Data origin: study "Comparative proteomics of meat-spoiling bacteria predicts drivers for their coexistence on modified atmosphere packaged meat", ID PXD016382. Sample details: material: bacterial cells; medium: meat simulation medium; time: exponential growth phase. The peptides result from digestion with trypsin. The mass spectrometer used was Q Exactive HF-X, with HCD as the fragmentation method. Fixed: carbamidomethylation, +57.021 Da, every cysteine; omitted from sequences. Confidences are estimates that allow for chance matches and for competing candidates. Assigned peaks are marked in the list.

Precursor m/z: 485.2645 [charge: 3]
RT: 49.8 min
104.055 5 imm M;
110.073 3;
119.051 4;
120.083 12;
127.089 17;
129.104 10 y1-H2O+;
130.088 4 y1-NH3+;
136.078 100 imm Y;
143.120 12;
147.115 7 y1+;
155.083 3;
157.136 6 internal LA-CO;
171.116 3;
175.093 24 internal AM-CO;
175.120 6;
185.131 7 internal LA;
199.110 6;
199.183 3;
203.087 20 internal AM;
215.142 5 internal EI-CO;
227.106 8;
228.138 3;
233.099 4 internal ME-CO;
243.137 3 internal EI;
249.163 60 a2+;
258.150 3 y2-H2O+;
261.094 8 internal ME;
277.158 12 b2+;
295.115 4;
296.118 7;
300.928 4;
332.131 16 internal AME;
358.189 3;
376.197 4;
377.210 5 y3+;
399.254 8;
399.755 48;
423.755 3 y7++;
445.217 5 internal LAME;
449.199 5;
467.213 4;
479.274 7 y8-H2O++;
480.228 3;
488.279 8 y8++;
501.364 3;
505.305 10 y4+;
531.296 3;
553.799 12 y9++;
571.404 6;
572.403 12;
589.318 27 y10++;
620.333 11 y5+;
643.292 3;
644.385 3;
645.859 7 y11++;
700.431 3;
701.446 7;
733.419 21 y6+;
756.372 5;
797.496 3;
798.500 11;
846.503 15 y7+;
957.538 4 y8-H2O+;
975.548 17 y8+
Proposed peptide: YLAMEILDKTEK
Probability correct: 99%
Alternative assignments: none found
Formula: C65H108N14O21S | Monoisotopic mass: 1452.7534 Da | Explained intensity: 66% | Bonds covered: 10 of 11 | Species: Carnobacterium maltaromaticum | Neutral mass: 1452.772 Da